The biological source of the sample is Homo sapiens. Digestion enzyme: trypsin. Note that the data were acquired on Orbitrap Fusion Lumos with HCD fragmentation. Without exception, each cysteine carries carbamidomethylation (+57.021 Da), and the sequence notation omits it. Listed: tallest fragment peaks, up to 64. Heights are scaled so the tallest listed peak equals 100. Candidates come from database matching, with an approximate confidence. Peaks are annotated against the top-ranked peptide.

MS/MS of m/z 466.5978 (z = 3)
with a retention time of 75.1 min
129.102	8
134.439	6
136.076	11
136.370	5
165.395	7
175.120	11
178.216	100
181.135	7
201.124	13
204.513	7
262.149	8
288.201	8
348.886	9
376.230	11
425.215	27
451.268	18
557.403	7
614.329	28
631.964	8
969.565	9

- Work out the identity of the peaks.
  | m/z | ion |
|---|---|
| 136.076 | immonium Y |
| 175.120 | y(1) |
| 201.124 | b(2) |
| 288.201 | y(2) |
| 451.268 | y(3) |
| 614.329 | y(4) |
| 969.565 | y(6) |

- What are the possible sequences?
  {"LSDLLK(gg)YYLR": "99%"}

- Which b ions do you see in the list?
  b2.

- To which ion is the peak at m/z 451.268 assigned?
  Identity of m/z 451.268: y(3) - the last 3 residues (YLR), charge 1+.

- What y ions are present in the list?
  y1, y2, y3, y4 and y6.